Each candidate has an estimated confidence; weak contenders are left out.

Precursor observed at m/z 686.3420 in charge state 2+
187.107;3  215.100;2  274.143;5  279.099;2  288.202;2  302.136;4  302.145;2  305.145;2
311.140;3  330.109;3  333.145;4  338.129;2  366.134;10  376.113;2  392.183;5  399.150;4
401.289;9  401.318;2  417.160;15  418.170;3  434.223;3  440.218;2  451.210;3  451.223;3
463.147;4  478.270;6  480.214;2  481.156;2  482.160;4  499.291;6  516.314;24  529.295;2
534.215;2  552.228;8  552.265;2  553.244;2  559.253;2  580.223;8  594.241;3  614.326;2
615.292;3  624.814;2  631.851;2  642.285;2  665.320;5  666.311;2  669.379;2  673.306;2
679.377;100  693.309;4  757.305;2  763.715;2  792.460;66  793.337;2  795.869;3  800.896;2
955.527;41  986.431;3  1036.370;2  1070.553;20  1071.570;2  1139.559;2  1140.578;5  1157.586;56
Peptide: DVSDYLYDILR
Conf.: secure, 99%
PTMs: none | Elemental formula: C62H94N14O21 | Calculated mass: 1370.6718 Da | Share of listed intensity explained: 78% | Backbone bonds with an ion: 8 of 10 | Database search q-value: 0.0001 | Measured neutral mass: 1370.669 Da
Peaks accounted for: 288.202 is y2+, 401.289 is y3+, 516.314 is y4+, 679.377 is y5+, 792.460 is y6+, 955.527 is y7+, 478.270 is y7++, 1070.553 is y8+, 1157.586 is y9+, 215.100 is b2+, 302.136 is b3+, 417.160 is b4+, 580.223 is b5+, 693.309 is b6+, 499.291 is y4-NH3+, 1139.559 is y9-H2O+, 399.150 is b4-H2O+, 187.107 is a2+, 274.143 is a3+, 552.228 is a5+, 279.099 is internal DY, 392.183 is internal DYL, 440.218 is internal YLY

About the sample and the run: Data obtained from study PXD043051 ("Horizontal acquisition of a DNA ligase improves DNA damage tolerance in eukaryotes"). Derived from Adineta vaga. The digest was prepared with trypsin. Mass spectrometer: timsTOF Pro.